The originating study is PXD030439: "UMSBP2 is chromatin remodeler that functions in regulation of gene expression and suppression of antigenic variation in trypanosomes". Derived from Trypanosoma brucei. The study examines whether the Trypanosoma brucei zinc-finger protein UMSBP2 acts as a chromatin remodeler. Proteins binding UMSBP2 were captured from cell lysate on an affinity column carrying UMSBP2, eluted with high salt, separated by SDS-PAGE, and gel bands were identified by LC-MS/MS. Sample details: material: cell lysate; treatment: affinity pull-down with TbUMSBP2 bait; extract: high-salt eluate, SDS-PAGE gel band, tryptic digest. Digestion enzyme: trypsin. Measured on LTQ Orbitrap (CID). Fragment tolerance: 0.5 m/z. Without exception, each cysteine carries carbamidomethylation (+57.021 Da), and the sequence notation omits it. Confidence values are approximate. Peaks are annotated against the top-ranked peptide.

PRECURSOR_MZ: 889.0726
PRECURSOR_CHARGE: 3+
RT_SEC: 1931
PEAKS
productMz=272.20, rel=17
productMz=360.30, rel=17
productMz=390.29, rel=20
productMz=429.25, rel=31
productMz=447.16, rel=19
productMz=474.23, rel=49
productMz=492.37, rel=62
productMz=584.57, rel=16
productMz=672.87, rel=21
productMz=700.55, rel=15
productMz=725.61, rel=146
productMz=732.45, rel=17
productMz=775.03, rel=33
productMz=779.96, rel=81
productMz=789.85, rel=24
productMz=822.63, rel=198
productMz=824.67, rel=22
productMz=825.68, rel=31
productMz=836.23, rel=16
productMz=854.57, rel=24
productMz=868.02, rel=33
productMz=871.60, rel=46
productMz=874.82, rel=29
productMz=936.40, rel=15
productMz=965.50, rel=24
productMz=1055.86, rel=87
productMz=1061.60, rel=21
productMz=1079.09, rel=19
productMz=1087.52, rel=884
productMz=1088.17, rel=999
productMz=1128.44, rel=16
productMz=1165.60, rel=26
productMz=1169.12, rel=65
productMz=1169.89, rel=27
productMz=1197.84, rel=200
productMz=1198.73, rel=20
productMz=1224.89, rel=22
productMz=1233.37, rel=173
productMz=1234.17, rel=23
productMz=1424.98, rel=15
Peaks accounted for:
1087.52: y8 or y17++
1197.84: y19++
822.63: y20+++
1233.37: y20++
725.61: b13++ or y17+++
1055.86: b18-H2O++ or b18-NH3++
779.96: y12++ or y18+++
1169.12: y18++
492.37: b5
965.50: y15++
789.85: b14++
672.87: y10++
272.20: b3
Suggested sequence: SLAGYPFNPCLTKEQYEEM(+15.99)ESR
Certainty: 90%
Modified residues: oxidation on M19; Theoretical neutral mass: 2664.1836 Da; Explained intensity: 55%; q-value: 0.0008; Neutral mass: 2664.196 Da